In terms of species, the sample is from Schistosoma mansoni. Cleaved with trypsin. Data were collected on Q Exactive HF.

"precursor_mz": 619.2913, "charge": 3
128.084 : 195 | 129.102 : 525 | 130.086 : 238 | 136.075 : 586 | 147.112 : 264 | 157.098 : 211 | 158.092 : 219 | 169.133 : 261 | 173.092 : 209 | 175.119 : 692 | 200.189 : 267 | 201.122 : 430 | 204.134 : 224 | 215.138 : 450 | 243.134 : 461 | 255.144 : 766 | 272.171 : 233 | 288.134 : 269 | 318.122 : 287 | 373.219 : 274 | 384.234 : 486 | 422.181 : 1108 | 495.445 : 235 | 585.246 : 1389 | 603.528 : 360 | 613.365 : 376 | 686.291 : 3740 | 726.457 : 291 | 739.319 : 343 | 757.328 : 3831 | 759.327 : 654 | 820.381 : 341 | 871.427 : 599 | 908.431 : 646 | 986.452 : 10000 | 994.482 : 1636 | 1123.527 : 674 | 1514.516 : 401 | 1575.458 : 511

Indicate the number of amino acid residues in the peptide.
It contains 16 residues.

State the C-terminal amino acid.
It is arginine (R).

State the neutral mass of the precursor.
Neutral mass: 1854.852 Da; formula: (m/z − 1.00728) × 3.

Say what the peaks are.
ion	m/z
imm. Y	136.075
y1-NH3	158.092
int. AT	173.092
y1	175.119
y2-NH3	318.122
b3	384.234
y3	422.181
y4	585.246
y5	686.291
y6-H2O	739.319
y6	757.328
b8	871.427
b9	986.452

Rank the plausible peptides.
LNRPSSSEDIATYSC[+57.0215]R
Confidence: 0.99

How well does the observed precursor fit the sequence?
The m/z calculates to 619.2916, so the error is -0.5 ppm.